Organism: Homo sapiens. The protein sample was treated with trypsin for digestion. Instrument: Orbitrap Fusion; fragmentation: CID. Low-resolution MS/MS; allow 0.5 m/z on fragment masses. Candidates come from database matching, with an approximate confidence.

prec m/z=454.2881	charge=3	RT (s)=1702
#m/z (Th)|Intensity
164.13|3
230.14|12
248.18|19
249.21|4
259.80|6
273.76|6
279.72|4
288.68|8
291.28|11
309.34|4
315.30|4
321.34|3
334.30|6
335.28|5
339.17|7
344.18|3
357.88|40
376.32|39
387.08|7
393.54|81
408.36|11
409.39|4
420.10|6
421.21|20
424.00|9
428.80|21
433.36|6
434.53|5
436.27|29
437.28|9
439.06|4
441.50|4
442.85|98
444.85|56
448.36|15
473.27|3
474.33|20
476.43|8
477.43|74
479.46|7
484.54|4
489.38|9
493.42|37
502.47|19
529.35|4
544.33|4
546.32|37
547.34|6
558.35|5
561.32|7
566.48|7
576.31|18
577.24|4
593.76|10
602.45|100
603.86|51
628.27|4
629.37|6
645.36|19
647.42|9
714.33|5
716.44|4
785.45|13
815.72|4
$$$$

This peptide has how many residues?
7 residues in total.

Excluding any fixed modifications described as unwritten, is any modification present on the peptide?
Yes: a TMT 6/10/11-plex tag on the N-terminus, carbamidomethylation on C2, acetylation on K4 and a TMT 6/10/11-plex tag on K7.

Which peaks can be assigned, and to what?
376.32 y1 | 493.42 b6²⁺ | 546.32 y3 or b2 | 645.36 b3 | 448.36 parent-H2O³⁺ | 408.36 b4²⁺ or y5²⁺ | 489.38 y2 | 716.44 y4

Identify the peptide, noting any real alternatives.
1. [TMT6plex]-RC[Carbamidomethyl]VK[Acetyl]GLK[TMT6plex] (confidence 85%)
2. [TMT6plex]-RC[Carbamidomethyl]VNLLK[TMT6plex] (confidence 10%)
More than one sequence is compatible with the scan.

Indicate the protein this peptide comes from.
Scaffold attachment factor B2 (SAFB2, Q14151), residues 88 to 94.

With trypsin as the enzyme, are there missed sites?
Yes; the enzyme missed 1, after R1.

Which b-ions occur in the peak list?
b3 and b6.

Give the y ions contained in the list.
y1, y2 and y4.